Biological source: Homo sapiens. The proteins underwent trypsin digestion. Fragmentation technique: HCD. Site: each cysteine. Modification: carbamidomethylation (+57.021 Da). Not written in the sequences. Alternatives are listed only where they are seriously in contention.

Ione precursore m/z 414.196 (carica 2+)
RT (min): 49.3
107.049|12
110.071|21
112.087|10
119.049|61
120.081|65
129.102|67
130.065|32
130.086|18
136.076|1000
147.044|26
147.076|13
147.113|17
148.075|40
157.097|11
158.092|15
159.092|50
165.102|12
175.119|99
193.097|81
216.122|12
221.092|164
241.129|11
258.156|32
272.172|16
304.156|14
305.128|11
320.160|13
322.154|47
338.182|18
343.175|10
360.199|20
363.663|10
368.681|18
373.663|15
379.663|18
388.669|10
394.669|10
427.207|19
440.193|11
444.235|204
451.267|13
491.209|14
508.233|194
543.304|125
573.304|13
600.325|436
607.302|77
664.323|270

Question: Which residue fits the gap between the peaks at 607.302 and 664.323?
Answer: Gap 57.021: glycine (G), residue mass 57.021.

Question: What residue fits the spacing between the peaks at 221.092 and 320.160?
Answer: Gap of 99.068 observed, consistent with residue mass 99.068 for valine (V).

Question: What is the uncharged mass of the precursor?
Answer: 826.377 Da, found by subtracting 1.00728 from the m/z and multiplying the difference by 2.

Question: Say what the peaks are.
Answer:
- y1, 175.12
- y2, 322.15
- y3, 508.23
- y4, 607.30
- y4++, 304.16
- y5, 664.32
- b2, 221.09
- b3, 320.16
- y1-NH3, 158.09
- y2-CH4SO, 258.16
- y2-NH3, 305.13
- y3-CH4SO, 444.24
- y3-NH3, 491.21
- y4-CH4SO, 543.30
- y5-CH4SO, 600.33
- a2, 193.10
- internal-GV-CO, 129.10
- internal-GV, 157.10
- internal-GVW, 343.18
- immonium R-NH3, 112.09
- immonium Y, 136.08
- immonium W, 159.09

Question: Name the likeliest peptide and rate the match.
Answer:
1. YGVWM[Oxidation]R	99%

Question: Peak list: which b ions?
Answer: b2 and b3.

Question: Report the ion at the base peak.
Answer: The annotation at m/z 136.076 is immonium Y, which stands for the immonium ion of tyrosine.

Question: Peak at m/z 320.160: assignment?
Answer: m/z 320.160 = b3; the first 3 residues (YGV), charge 1+.